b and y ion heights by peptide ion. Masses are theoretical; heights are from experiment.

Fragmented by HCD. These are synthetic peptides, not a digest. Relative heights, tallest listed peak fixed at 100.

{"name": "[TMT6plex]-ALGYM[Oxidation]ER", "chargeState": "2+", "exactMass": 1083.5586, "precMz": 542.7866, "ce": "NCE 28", "peakList": [[175.119,100,"y1"],[301.207,42,"b1"],[304.162,9,"y2"],[414.291,22,"b2"],[471.313,19,"b3"],[614.260,3,"y4"],[634.376,34,"b4"],[671.282,10,"y5"],[781.412,17,"b5"],[784.366,13,"y6"],[910.454,20,"b6"]]}

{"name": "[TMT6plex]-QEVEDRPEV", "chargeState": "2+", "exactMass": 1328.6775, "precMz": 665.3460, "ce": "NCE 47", "peakList": [[344.182,42,"y3"],[358.229,50,"b1"],[487.271,100,"b2"],[493.759,8,"b6++"],[500.283,50,"y4"],[586.340,39,"b3"],[615.310,24,"y5"],[715.382,30,"b4"],[744.352,17,"y6"],[830.409,41,"b5"],[843.421,12,"y7"],[972.463,9,"y8"]]}

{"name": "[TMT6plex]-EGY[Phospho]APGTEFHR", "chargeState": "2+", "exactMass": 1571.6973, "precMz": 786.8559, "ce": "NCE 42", "peakList": [[175.119,100,"y1"],[312.178,24,"y2"],[359.213,39,"b1"],[416.234,25,"b2"],[459.246,32,"y3"],[588.289,8,"y4"],[659.264,33,"b3"],[689.337,5,"y5"],[730.301,38,"b4"],[746.358,5,"y6"],[827.354,5,"b5"],[843.411,26,"y7"],[884.375,8,"b6"],[914.448,10,"y8"],[1114.466,8,"b8"],[1214.499,6,"y10"],[1261.534,4,"b9"],[1398.593,4,"b10"]]}

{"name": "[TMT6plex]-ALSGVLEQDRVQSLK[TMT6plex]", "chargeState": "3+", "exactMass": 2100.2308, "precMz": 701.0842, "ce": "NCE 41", "peakList": [[301.207,100,"b1"],[376.276,71,"y1"],[414.291,41,"b2"],[480.314,56,"y6++"],[489.360,30,"y2"],[501.323,27,"b3"],[537.827,4,"y7++"],[558.345,64,"b4"],[576.392,48,"y3"],[601.856,19,"y8++"],[649.867,12,"b10++"],[657.413,92,"b5"],[666.378,3,"y9++"],[704.450,36,"y4"],[722.920,10,"y10++"],[763.430,4,"b12++"],[770.497,44,"b6"],[800.965,8,"y12++"],[803.519,33,"y5"],[806.946,4,"b13++"],[844.481,16,"y13++"],[863.488,3,"b14++"],[899.540,27,"b7"],[901.023,14,"y14++"],[959.620,5,"y6"],[1027.599,7,"b8"],[1142.625,16,"b9"],[1331.748,5,"y9"],[1444.832,8,"y10"]]}

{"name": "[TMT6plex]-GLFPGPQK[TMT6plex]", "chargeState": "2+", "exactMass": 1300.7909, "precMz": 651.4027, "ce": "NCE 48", "peakList": [[287.192,100,"b1"],[376.276,47,"y1"],[400.276,92,"b2"],[504.334,9,"y2"],[547.344,36,"b3"],[601.387,32,"y3"],[658.409,31,"y4"],[701.418,6,"b5"],[755.461,39,"y5"],[902.530,3,"y6"]]}

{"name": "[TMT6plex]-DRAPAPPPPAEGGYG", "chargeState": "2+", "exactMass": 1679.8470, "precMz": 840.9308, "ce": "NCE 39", "peakList": [[239.103,8,"y2"],[345.197,8,"b1"],[467.769,100,"b7++"],[482.188,1,"y5"],[501.298,11,"b2"],[516.295,47,"b8++"],[564.822,8,"b9++"],[572.335,5,"b3"],[600.340,11,"b10++"],[650.278,8,"y7"],[664.862,7,"b11++"],[669.388,4,"b4"],[693.372,8,"b12++"],[721.883,6,"b13++"],[740.425,23,"b5"],[747.331,30,"y8"],[837.478,7,"b6"],[844.384,11,"y9"],[934.531,4,"b7"],[941.436,7,"y10"],[1199.673,1,"b10"],[1336.664,2,"y14"],[1442.759,2,"b13"]]}

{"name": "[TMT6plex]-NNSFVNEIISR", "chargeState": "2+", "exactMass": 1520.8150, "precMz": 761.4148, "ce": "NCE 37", "peakList": [[175.119,78,"y1"],[262.151,24,"y2"],[344.213,44,"b1"],[375.235,18,"y3"],[458.256,29,"b2"],[488.319,54,"y4"],[545.288,40,"b3"],[617.362,11,"y5"],[692.357,79,"b4"],[731.405,23,"y6"],[791.425,62,"b5"],[830.473,19,"y7"],[905.468,43,"b6"],[977.541,19,"y8"],[1034.510,100,"b7"],[1064.573,24,"y9"],[1147.594,34,"b8"],[1178.616,26,"y10"],[1260.679,8,"b9"],[1347.711,27,"b10"]]}

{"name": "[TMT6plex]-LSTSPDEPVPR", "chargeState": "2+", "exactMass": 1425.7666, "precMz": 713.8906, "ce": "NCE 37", "peakList": [[175.119,11,"y1"],[272.172,24,"y2"],[343.254,30,"b1"],[371.240,1,"y3"],[430.286,18,"b2"],[468.293,99,"y4"],[531.334,15,"b3"],[597.336,100,"y5"],[618.366,34,"b4"],[712.362,2,"y6"],[809.415,12,"y7"],[830.446,86,"b6"],[896.447,8,"y8"],[959.488,47,"b7"],[997.495,10,"y9"],[1056.541,6,"b8"],[1084.527,32,"y10"],[1155.609,13,"b9"]]}